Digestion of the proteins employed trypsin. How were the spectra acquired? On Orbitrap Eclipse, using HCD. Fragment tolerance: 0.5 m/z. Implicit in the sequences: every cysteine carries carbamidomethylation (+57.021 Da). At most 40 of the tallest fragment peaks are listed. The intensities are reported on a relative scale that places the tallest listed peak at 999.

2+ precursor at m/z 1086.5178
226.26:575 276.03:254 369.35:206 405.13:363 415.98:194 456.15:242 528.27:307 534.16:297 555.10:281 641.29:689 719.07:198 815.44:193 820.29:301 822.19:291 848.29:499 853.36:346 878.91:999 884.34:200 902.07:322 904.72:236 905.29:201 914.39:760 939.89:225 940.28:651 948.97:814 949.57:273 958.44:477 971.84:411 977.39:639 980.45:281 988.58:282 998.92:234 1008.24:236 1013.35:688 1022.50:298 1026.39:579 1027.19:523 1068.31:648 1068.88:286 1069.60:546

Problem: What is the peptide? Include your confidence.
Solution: KTDAPQPDVKDEEGKEEEK
Match confidence: almost certain

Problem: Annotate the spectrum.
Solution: 878.91 [y15++], 948.97 [b17++], 914.39 [y16++], 641.29 [b6], 977.39 [y8], 848.29 [y7], 971.84 [y17++], 405.13 [y3], 853.36 [b8], 1022.50 [y18++], 534.16 [y4], 276.03 [y2], 884.34 [b16++]

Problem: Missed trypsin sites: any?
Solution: Missed cleavages: 3; C-terminal to K1, K10 and K15.